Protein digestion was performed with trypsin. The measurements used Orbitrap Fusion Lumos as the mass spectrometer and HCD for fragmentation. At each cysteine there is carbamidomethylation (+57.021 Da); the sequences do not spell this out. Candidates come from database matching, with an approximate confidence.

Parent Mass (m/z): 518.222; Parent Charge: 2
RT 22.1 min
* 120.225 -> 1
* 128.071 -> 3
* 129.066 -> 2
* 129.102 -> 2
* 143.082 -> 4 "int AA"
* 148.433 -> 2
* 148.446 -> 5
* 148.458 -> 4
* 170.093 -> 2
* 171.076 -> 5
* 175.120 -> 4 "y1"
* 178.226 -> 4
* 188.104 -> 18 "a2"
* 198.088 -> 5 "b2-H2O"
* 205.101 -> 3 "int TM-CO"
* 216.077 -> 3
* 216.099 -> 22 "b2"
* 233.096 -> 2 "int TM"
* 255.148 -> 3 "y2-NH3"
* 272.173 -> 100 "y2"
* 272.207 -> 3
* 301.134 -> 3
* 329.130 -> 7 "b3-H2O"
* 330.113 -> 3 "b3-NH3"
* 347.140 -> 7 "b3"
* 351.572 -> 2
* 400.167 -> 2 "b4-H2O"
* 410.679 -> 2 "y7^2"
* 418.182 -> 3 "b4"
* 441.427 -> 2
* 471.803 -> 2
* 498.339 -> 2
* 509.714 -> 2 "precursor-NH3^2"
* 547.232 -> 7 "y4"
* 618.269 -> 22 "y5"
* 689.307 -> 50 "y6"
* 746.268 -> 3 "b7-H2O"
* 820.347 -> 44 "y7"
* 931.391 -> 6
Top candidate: NTMAACDPR
Assignment confidence: 99%
Mods: only the fixed ones | Molecular formula: C39H66N14O15S2 | Calculated monoisotopic mass: 1034.4273 Da | Share of listed intensity explained: 85% | Bond coverage: 6 of 8 | Measured neutral mass: 1034.429 Da | Stretches of unproven order: N1-T2, C6-D7